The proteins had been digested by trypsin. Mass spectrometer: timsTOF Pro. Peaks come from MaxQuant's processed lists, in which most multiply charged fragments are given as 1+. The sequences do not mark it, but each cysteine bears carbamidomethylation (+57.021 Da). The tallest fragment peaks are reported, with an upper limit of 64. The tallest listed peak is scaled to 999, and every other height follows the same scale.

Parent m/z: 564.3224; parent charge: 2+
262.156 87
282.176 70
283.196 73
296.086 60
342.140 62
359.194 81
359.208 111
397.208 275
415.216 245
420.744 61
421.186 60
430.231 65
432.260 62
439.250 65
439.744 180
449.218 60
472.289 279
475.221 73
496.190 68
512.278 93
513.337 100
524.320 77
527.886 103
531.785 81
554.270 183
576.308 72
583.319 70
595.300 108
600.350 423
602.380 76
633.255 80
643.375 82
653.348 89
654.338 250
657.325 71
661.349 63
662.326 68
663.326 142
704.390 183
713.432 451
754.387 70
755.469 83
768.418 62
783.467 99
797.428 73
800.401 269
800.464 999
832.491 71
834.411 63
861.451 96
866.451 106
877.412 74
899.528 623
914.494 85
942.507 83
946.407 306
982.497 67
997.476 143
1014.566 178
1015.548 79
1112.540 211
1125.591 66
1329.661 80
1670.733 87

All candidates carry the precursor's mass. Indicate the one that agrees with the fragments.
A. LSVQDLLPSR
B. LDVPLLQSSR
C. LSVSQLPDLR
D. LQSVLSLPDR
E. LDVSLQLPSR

Answer: E

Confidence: secure, 98%
Fragment assignments: 359.208 = y3+, 397.208 = b4-H2O+, 415.216 = b4+, 472.289 = y4+, 583.319 = y5-NH3+, 600.350 = y5+, 713.432 = y6+, 800.464 = y7+, 899.528 = y8+, 1014.566 = y9+